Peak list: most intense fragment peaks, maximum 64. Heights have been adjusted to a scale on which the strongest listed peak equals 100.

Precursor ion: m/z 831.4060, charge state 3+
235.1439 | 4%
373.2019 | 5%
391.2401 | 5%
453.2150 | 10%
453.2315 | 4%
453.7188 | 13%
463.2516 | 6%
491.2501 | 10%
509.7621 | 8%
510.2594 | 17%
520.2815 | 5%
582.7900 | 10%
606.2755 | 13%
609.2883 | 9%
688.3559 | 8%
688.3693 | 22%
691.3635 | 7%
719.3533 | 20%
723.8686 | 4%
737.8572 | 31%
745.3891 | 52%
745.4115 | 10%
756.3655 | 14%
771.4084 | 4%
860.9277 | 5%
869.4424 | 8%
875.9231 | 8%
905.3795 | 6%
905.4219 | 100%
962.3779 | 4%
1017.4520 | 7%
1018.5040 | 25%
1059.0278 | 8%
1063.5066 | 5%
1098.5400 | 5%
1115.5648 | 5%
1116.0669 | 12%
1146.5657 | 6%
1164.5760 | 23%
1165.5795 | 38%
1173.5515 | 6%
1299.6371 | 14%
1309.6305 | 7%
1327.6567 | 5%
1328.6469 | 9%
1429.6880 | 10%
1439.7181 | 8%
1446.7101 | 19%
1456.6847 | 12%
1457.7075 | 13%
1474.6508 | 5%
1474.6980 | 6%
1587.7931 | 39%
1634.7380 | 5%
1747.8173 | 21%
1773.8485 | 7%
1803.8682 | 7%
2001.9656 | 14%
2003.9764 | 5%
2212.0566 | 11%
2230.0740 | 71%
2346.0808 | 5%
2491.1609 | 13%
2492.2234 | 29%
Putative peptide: YVDIDIKESTYFIC[Carbamidomethyl]GPAEMIK
Match confidence: 99%
Mass error: -2.1 ppm
Bonds covered: 14 of 20
Observed mass: 2491.196 Da
Order not fixed by the main ion series: Y1-V2, D3-I4, K7-S9, P16-A17, M19-I20
Peak identities:
391.2401 → y3
520.2815 → y4
688.3693 → y6
745.3891 → y7
373.2019 → y7++
905.4219 → y8
453.2150 → y8++
1018.5040 → y9
509.7621 → y9++
1165.5795 → y10
1328.6469 → y11
1429.6880 → y12
1773.8485 → y15
2001.9656 → y17
2230.0740 → y19
491.2501 → b4
606.2755 → b5
719.3533 → b6
1164.5760 → b10
582.7900 → b10++
1327.6567 → b11
1474.6980 → b12
737.8572 → b12++
1587.7931 → b13
1747.8173 → b14
2346.0808 → b20
1173.5515 → b20++
2212.0566 → y19-H2O
1146.5657 → b10-H2O
1309.6305 → b11-H2O
1456.6847 → b12-H2O
235.1439 → a2
463.2516 → a4
691.3635 → a6
1299.6371 → a11
1446.7101 → a12

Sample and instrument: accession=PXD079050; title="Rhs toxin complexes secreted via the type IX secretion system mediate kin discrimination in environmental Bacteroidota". Organism(s): Chryseobacterium nematophagum. Experimental condition: material: culture supernatant (secreted proteins); time: overnight culture; extract: TCA precipitation. Peptides were generated by digestion with trypsin. Spectra were acquired on timsTOF HT.